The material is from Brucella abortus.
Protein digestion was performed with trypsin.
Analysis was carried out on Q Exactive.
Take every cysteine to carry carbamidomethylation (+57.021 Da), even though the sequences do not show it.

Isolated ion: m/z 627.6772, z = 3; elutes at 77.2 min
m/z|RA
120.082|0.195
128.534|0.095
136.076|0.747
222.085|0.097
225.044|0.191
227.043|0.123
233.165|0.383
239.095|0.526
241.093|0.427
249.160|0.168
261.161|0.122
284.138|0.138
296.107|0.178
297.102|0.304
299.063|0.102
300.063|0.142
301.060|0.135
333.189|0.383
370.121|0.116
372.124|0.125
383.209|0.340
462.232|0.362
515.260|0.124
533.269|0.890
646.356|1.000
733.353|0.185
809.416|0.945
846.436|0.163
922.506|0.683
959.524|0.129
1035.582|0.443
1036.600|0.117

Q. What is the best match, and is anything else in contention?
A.
1. FLAESNAILLYLAEGTR (99%)

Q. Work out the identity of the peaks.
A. immonium F = 120.082 | immonium Y = 136.076 | a2 = 233.165 | b2 = 261.161 | y3 = 333.189 | y4 = 462.232 | y5-H2O = 515.260 | y5 = 533.269 | y6 = 646.356 | b7 = 733.353 | y7 = 809.416 | b8 = 846.436 | y8 = 922.506 | b9 = 959.524 | y9 = 1035.582

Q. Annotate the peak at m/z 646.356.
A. The peak at m/z 646.356 is the ion y6, which here means the last 6 residues (LAEGTR), charge 1+.

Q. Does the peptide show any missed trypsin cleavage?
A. Missed cleavages: none.

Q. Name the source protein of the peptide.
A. Glutathione S-transferase family protein (BruAb1_1487, Q57C19), residues 63 to 79.